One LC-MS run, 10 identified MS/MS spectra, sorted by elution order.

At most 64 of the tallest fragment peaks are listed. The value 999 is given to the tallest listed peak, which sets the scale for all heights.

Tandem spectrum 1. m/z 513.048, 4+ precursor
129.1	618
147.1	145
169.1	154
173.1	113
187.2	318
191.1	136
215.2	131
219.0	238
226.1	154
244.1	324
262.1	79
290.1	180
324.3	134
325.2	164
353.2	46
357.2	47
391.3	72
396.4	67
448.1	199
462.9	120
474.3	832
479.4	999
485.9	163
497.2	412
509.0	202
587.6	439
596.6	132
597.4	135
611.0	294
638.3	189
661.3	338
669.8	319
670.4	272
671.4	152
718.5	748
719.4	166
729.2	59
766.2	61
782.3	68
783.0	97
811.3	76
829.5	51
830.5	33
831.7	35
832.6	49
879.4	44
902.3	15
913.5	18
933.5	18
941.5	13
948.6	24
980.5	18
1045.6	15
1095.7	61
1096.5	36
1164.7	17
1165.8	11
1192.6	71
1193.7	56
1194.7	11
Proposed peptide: M[Oxidation]AAPVKPPATRPKPTVFPK
Probability correct: 99%
Assigned peaks: 129.1 y1-H2O | 147.1 y1 | 191.1 a2 | 219.0 b2 | 226.1 y2-H2O | 244.1 y2 | 262.1 a3 | 290.1 b3 | 357.2 y9(3+) | 391.3 y3 | 479.4 y13(3+) | 587.6 y16(3+) | 611.0 y17(3+) | 669.8 y12(2+) | 718.5 y13(2+) | 782.3 y14(2+) | 879.4 b9 | 913.5 y8 | 980.5 b10

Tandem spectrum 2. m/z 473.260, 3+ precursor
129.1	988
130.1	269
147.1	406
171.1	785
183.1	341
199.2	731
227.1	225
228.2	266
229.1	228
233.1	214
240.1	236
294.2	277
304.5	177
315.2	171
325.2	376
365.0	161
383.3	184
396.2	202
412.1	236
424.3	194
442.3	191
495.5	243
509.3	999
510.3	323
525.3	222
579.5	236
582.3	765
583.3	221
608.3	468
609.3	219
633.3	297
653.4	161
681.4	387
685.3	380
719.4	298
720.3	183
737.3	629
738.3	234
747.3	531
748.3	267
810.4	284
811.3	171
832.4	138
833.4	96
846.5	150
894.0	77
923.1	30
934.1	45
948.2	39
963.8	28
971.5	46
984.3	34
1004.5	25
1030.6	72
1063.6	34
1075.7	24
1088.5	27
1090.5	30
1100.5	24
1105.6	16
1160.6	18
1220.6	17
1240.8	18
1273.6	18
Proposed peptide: KEPGLGVEVGSAFK
Probability correct: 99%
Assigned peaks: 129.1 y1-H2O | 147.1 y1 | 183.1 y3(2+) | 227.1 y4(2+) | 240.1 b2-H2O | 294.2 y2 | 412.1 b4 | 509.3 y5 | 510.3 y5+i | 525.3 b5 | 582.3 b6 | 583.3 b6+i | 608.3 y6 | 609.3 y6+i | 681.4 b7 | 719.4 y7-H2O | 737.3 y7 | 738.3 y7+i | 810.4 b8 | 811.3 b8+i | 1063.6 y11 | 1160.6 y12

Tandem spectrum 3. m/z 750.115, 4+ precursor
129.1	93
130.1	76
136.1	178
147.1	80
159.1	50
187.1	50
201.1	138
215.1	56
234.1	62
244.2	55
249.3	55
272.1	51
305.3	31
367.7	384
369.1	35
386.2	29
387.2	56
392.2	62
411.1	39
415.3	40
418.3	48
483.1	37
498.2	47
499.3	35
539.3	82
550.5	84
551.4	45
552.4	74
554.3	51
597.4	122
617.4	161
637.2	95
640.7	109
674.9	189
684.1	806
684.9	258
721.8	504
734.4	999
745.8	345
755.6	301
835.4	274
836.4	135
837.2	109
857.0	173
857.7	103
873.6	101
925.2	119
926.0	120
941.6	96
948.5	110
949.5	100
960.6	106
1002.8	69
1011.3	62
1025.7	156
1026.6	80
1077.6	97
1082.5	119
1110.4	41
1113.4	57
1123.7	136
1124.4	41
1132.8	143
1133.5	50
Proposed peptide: MEGPHGLDVYNERITHAELTPSSASASK
Probability correct: 99%
Assigned peaks: 129.1 y1-H2O | 136.1 immonium Y | 147.1 y1 | 234.1 y2 | 367.7 y8(2+) | 392.2 y4 | 415.3 b4 | 418.3 y9(2+) | 539.3 y11(2+) | 550.5 y6 or b10(2+) | 552.4 b5 | 617.4 b16(3+) | 637.2 y7 | 684.1 b18(3+) | 721.8 b19(3+) | 734.4 y8 | 745.8 parent-H2O(4+) | 755.6 b20(3+) | 835.4 y9 | 836.4 y9+i | 857.0 b15(2+) | 948.5 y10 | 1025.7 b18(2+) | 1077.6 y11 | 1082.5 b19(2+) or b10-NH3 | 1123.7 b20-H2O(2+) | 1132.8 b20(2+)

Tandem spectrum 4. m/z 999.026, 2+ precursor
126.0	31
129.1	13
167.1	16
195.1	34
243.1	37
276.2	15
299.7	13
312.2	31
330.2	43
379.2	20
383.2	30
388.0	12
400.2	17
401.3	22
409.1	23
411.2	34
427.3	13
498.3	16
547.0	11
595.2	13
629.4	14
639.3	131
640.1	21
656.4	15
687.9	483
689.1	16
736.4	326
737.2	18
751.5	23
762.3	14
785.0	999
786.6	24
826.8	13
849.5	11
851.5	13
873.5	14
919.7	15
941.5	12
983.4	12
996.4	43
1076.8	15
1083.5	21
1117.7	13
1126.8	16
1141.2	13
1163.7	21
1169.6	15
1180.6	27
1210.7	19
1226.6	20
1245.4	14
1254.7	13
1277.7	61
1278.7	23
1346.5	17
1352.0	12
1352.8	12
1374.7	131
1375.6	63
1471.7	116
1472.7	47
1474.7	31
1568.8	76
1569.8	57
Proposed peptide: LESVPPPPPSPSAAAAGAPGAR
Probability correct: 90%
Assigned peaks: 243.1 b2 | 312.2 b3-H2O | 330.2 b3 | 383.2 y4-NH3 | 400.2 y4 | 401.3 a4 | 411.2 b4-H2O | 639.3 y15(2+) | 687.9 y16(2+) | 736.4 y17(2+) | 785.0 y18(2+) | 996.4 y12 | 1083.5 y13 | 1163.7 y14-NH3 | 1180.6 y14 | 1277.7 y15 | 1278.7 y15+i | 1374.7 y16 | 1375.6 y16+i | 1471.7 y17 | 1472.7 y17+i | 1568.8 y18

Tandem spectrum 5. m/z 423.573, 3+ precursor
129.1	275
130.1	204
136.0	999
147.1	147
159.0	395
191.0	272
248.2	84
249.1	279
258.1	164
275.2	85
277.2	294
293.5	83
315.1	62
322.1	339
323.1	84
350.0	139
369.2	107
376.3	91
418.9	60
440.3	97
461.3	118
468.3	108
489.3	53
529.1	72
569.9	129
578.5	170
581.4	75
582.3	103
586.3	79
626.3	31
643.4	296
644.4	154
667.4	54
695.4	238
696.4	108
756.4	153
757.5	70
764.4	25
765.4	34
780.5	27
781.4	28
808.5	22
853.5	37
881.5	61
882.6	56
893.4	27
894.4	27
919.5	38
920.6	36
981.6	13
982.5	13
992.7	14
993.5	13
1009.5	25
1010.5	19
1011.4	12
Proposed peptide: YWYLGPLKTK
Probability correct: 99%
Assigned peaks: 129.1 y1-H2O | 136.0 immonium Y | 147.1 y1 | 159.0 immonium W | 248.2 y2 | 293.5 y5(2+) | 322.1 a2 or y6(2+) | 350.0 b2 | 369.2 y9(3+) | 376.3 y3 | 489.3 y4 | 586.3 y5 | 626.3 b4 | 643.4 y6 | 644.4 y6+i | 756.4 y7 | 757.5 y7+i | 893.4 b7 | 919.5 y8

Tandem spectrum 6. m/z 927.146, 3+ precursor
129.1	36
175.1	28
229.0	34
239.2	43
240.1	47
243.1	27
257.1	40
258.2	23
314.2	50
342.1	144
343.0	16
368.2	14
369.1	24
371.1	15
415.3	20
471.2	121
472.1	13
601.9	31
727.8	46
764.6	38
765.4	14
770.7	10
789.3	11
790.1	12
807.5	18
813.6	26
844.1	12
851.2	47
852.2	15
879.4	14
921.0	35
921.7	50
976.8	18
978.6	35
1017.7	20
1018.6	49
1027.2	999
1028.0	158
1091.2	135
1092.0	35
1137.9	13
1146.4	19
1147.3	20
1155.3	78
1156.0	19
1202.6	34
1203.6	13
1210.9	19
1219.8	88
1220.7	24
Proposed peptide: [Acetyl]-GEIEQKPTPASRLGAPENSGISTLER
Probability correct: 90%
Assigned peaks: 175.1 y1 | 229.0 b2 | 314.2 a3 | 342.1 b3 | 471.2 b4 | 472.1 b4+i | 727.8 y21(3+) | 813.6 y23(3+) | 851.2 y24(3+) | 978.6 y19(2+) | 1027.2 y20(2+) | 1091.2 y21(2+) | 1155.3 y22(2+) | 1202.6 y11 | 1203.6 y11+i | 1219.8 y23(2+)

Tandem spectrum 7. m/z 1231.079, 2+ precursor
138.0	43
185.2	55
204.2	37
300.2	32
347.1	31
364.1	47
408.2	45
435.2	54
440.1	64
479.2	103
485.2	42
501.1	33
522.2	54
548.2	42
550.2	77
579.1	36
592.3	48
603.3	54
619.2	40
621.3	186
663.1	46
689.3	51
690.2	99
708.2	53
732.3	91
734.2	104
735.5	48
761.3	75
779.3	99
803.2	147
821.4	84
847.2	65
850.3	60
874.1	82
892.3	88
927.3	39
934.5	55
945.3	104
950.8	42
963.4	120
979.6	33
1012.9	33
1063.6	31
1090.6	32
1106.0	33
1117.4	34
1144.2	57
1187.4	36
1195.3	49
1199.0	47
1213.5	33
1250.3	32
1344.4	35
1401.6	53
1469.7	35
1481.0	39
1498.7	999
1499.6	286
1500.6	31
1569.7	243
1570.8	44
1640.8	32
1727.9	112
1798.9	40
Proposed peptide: IADYEAASAAPGIPAEQTRDSPSGS
Probability correct: 99%
Assigned peaks: 185.2 b2 | 300.2 b3 | 347.1 y4 | 435.2 a4 | 592.3 b5 | 663.1 b6 | 734.2 b7 | 803.2 b8-H2O | 821.4 b8 | 892.3 b9 | 934.5 y9 | 945.3 b10-H2O | 963.4 b10 | 1063.6 y10 | 1213.5 y12-H2O | 1344.4 y13 | 1401.6 y14 | 1498.7 y15 | 1499.6 y15+i | 1569.7 y16 | 1570.8 y16+i | 1640.8 y17 | 1727.9 y18 | 1798.9 y19

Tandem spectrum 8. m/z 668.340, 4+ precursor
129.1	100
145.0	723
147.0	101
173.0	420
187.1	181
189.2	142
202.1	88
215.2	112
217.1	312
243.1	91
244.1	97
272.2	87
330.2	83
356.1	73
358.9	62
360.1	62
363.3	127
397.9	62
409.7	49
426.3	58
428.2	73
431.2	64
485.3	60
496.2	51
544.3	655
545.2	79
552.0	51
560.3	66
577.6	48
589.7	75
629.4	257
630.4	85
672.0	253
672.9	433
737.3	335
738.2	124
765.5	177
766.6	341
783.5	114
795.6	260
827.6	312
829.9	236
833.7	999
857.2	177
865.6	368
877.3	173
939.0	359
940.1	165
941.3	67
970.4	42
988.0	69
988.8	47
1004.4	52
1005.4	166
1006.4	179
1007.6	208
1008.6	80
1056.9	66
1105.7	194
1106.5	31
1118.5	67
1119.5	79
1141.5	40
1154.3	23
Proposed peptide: TANSSPVHFAEGQSGLPAFSPGRLSR
Probability correct: 99%
Assigned peaks: 145.0 a2 | 173.0 b2 | 244.1 y2-H2O | 356.1 b4-H2O | 397.9 b8(2+) | 544.3 y10(2+) | 577.6 y17(3+) | 629.4 y12(2+) or a7 | 672.9 y13(2+) | 737.3 y14(2+) | 765.5 y15(2+) | 766.6 y22(3+) | 783.5 b16-H2O(2+) | 795.6 y23(3+) | 829.9 y16(2+) | 833.7 y24(3+) | 865.6 y17(2+) | 939.0 y18(2+) | 1007.6 y19(2+) | 1056.9 y20(2+) | 1105.7 y21(2+) | 1141.5 b11

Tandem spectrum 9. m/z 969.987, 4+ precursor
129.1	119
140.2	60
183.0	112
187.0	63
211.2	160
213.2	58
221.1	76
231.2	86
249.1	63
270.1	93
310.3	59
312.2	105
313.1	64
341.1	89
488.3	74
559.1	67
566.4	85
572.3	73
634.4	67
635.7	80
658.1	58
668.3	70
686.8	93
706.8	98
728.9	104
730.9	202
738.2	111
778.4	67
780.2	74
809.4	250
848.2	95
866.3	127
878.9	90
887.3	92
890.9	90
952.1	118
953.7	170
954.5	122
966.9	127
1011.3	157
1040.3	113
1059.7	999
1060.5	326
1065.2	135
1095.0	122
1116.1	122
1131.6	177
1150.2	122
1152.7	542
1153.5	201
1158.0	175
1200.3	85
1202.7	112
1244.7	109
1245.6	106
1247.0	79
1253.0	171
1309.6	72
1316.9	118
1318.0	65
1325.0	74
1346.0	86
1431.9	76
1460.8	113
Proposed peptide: KVFIEETGNLIETVDAPDSSATVPESDRATAAVGTGTK
Probability correct: 90%
Assigned peaks: 129.1 y1-H2O | 211.2 b2-NH3 | 231.2 y2-NH3 | 488.3 b4 | 566.4 b10(2+) | 706.8 y22(3+) | 738.2 b13(2+) | 887.3 b8-NH3 | 953.7 y20(2+) | 1011.3 y21(2+) | 1059.7 y22(2+) | 1095.0 y23(2+) | 1131.6 b10 | 1152.7 y24(2+) | 1158.0 b34(3+) | 1200.3 b23-H2O(2+) | 1244.7 b11 | 1245.6 b11+i | 1253.0 y26(2+) | 1460.8 y15

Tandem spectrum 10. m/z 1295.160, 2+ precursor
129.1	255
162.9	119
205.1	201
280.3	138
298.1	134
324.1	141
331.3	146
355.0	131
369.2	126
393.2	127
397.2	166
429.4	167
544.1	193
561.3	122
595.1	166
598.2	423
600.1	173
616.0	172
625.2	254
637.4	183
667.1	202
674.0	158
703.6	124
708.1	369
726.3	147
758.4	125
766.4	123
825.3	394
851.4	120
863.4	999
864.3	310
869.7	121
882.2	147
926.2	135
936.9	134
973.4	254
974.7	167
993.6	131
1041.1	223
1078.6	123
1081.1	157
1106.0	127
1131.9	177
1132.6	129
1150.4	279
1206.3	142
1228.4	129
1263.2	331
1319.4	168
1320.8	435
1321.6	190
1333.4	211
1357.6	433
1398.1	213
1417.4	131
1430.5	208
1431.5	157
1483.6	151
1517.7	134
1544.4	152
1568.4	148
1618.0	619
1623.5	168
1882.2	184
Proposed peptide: [Gln->pyro-Glu]-QSTEPSIVM[Oxidation]PSIGLSAEPPAPKEPK
Probability correct: 90%
Assigned peaks: 129.1 y1-H2O | 355.0 y3-H2O | 595.1 b6-H2O | 598.2 y5 | 708.1 b7-H2O | 726.3 b7 | 766.4 y7 | 825.3 b8 | 863.4 y8 | 864.3 y8+i | 1081.1 y21(2+) | 1132.6 y11-H2O | 1150.4 y11 | 1320.8 y13 | 1321.6 y13+i | 1618.0 y16

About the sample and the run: The sample material stems from Mus musculus. Conditions of this sample: strain: Swiss; material: brain synaptic membrane fraction; time: postnatal day 15; extract: co-immunoprecipitation, on-bead tryptic digest. Proteins were digested with trypsin. Note that the data were acquired on Orbitrap Fusion with HCD fragmentation. Fragment m/z values are accurate only to about 0.5.